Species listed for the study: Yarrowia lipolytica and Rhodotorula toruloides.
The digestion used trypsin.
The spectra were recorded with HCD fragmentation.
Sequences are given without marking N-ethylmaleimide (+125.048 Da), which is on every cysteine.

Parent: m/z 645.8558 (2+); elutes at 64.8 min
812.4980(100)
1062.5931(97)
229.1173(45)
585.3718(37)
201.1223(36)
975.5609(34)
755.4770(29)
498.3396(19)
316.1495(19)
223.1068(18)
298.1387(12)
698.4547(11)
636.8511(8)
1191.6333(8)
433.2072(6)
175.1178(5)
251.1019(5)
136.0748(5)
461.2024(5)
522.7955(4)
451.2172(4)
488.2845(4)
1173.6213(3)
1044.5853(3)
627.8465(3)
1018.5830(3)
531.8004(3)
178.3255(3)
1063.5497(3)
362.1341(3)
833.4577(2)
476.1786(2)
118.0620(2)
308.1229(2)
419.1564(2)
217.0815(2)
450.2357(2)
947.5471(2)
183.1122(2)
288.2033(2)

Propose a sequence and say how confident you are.
1. VESYGGLSPLLR, 99%

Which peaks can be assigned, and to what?
y8 = 812.4980; y10 = 1062.5931; b2 = 229.1173; y5 = 585.3718; a2 = 201.1223; y9 = 975.5609; y7 = 755.4770; y4 = 498.3396; b3 = 316.1495; int. SY-CO = 223.1068; b3-H2O = 298.1387; y6 = 698.4547; prec-H2O^2 = 636.8511; y11 = 1191.6333; y1 = 175.1178; int. SY = 251.1019; Y immonium = 136.0748; b4-H2O = 461.2024; y10-H2O^2 = 522.7955; y9^2 = 488.2845; y11-H2O = 1173.6213; y10-H2O = 1044.5853; y10^2 = 531.8004; int. SYG = 308.1229; int. ES = 217.0815; y2 = 288.2033

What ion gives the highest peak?
You are looking at y8 at m/z 812.4980, which corresponds to the last 8 residues (GGLSPLLR), charge 1+.

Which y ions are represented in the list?
y1, y2, y4, y5, y6, y7, y8, y9, y10 and y11.

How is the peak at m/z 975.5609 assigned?
The annotation at m/z 975.5609 is y9, which stands for the last 9 residues (YGGLSPLLR), charge 1+.